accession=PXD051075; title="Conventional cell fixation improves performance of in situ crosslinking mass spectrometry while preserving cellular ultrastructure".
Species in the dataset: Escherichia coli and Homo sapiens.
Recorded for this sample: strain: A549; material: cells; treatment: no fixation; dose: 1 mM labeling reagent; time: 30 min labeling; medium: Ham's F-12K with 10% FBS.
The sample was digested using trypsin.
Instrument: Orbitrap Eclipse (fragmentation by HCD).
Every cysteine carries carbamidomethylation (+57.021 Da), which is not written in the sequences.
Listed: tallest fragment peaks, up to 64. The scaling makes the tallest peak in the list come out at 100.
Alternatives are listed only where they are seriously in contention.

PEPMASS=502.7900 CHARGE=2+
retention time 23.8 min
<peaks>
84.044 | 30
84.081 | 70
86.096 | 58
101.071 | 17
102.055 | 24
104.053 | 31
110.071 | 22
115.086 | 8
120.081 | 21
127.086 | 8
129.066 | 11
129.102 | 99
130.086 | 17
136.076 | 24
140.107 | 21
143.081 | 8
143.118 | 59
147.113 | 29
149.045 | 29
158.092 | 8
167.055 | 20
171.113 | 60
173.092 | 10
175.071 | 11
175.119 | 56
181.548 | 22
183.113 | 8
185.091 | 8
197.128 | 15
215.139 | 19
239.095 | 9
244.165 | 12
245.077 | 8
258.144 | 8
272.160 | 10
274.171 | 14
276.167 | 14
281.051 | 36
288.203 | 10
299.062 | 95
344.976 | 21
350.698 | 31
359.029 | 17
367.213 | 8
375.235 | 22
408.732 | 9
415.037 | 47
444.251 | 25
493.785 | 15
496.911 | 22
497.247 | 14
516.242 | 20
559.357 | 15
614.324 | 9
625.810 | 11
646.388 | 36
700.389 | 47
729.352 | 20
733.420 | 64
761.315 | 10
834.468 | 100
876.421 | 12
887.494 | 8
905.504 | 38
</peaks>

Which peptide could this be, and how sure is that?
VATSSK[Propionyl]VTR (90%)

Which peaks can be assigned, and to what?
{"143.118": "a2", "158.092": "y1-NH3", "171.113": "b2", "175.119": "y1", "244.165": "a3", "272.160": "b3", "276.167": "y2", "367.213": "y6^2+", "375.235": "y3", "408.732": "y7-H2O^2+", "444.251": "y8-H2O^2+", "493.785": "precursor-H2O^2+", "559.357": "y4", "646.388": "y5", "733.420": "y6", "834.468": "y7", "887.494": "y8-H2O", "905.504": "y8"}

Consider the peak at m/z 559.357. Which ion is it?
Peak m/z 559.357 -> y4: the last 4 residues (KVTR), charge 1+.